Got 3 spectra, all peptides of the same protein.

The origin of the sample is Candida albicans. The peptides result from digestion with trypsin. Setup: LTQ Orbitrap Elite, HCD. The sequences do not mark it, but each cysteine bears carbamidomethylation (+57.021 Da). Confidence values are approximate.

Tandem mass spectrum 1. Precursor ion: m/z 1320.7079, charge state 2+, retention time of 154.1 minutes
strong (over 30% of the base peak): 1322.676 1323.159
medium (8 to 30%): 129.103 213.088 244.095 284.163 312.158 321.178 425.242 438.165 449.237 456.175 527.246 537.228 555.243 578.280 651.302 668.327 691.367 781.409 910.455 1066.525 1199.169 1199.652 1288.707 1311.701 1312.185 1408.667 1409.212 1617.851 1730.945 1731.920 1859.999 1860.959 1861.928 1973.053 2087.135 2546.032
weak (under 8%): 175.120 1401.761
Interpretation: ENPDVLIEISEIKDQLLLEQSSK, probability 99%
Fragment ions:
  321.178 y3
  449.237 y4
  578.280 y5
  691.367 y6
  1288.707 y11
  1617.851 y14
  1730.945 y15
  1859.999 y16
  1199.169 y21++
  244.095 b2
  456.175 b4
  555.243 b5
  668.327 b6
  781.409 b7
  910.455 b8
  129.103 y1-H2O
  438.165 b4-H2O
  537.228 b5-H2O
  651.302 b6-NH3
  527.246 a5
  1311.701 p-H2O++
  1312.185 p-NH3++
  213.088 internal PD
  312.158 internal PDV
  425.242 internal PDVL

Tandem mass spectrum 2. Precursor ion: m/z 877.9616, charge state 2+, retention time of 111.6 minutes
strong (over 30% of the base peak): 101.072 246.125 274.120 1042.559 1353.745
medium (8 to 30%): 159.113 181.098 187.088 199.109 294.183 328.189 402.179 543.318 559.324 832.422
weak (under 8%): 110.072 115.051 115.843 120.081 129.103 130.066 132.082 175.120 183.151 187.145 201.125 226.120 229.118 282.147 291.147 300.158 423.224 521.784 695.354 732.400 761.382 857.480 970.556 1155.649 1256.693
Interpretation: SWQPTIPIASDAELAR, probability 99%
Fragment ions:
  175.120 y1
  559.324 y5
  761.382 y7
  832.422 y8
  1042.559 y10
  521.784 y10++
  1155.649 y11
  1256.693 y12
  1353.745 y13
  274.120 b2
  402.179 b3
  732.400 y14-H2O++
  695.354 b6-H2O
  246.125 a2
  181.098 internal PT-H2O
  199.109 internal PT
  226.120 internal QP
  101.072 imm Q

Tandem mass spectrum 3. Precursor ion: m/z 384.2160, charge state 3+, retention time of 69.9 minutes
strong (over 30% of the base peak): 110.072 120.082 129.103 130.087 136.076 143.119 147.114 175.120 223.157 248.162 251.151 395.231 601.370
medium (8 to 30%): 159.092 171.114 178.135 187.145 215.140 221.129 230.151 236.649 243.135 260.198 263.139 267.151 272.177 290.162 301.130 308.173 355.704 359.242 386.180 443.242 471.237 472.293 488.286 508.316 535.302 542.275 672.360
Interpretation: HIGYATLFTK, probability 99%
Fragment ions:
  147.114 y1
  248.162 y2
  395.231 y3
  508.316 y4
  251.151 b2
  308.173 b3
  471.237 b4
  542.275 b5
  129.103 y1-H2O
  130.087 y1-NH3
  230.151 y2-H2O
  290.162 b3-H2O
  223.157 a2
  443.242 a4
  143.119 internal IG-CO
  171.114 internal IG
  187.145 internal TL-CO
  215.140 internal TL
  110.072 imm H
  120.082 imm F
  136.076 imm Y

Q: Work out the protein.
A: Hgt2p (HGT2, Q59VZ0).

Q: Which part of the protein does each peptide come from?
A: ENPDVLIEISEIKDQLLLEQSSK (241-263), HIGYATLFTK (264-273), SWQPTIPIASDAELAR (505-520).

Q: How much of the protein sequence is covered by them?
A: The sequence coverage is 49 of 545 residues, equal to 9%.